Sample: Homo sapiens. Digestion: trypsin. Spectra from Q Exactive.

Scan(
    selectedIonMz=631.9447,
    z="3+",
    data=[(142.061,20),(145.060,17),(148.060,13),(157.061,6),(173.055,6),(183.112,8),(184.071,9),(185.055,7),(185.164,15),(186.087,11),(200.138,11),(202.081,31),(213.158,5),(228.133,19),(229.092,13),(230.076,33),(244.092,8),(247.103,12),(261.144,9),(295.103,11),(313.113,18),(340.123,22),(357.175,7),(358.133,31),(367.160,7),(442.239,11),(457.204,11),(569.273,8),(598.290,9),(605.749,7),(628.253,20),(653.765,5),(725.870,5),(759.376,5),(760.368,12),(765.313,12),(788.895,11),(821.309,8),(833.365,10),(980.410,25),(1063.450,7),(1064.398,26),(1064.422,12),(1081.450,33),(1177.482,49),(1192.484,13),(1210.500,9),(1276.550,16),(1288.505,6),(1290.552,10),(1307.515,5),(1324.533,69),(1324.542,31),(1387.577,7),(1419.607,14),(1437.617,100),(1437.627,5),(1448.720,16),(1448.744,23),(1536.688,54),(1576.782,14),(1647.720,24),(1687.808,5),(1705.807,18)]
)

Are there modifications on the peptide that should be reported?
Yes, the peptide is modified: carbamidomethylation on the N-terminus.

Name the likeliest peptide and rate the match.
(cam)-DGQVINETSQHHDDLE, 85%

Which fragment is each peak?
y13: 1536.688
b2: 230.076
y9: 1081.450
b3: 358.133
y11: 1324.542
a2: 202.081
y8: 980.410
y14-NH3: 1647.720
b3-H2O: 340.123
y5: 628.253
internal QV: 228.133
a1: 145.060
internal VI-CO: 185.164
y12-H2O: 1419.607
y1: 148.060
y10-H2O: 1192.484
y9-NH3: 1064.422
y6: 765.313
internal QV-CO: 200.138
internal GQ: 186.087
b4: 457.204
y2: 261.144
y10: 1210.500
internal NE: 244.092
y9-H2O: 1063.450
y10(2+): 605.749
internal INE: 357.175
b1: 173.055
internal VI: 213.158
y11-NH3: 1307.515
y12: 1437.627
y11-H2O(2+): 653.765

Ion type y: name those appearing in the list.
y1, y2, y5, y6, y8, y9, y10, y11, y12 and y13.

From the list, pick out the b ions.
b1, b2, b3 and b4.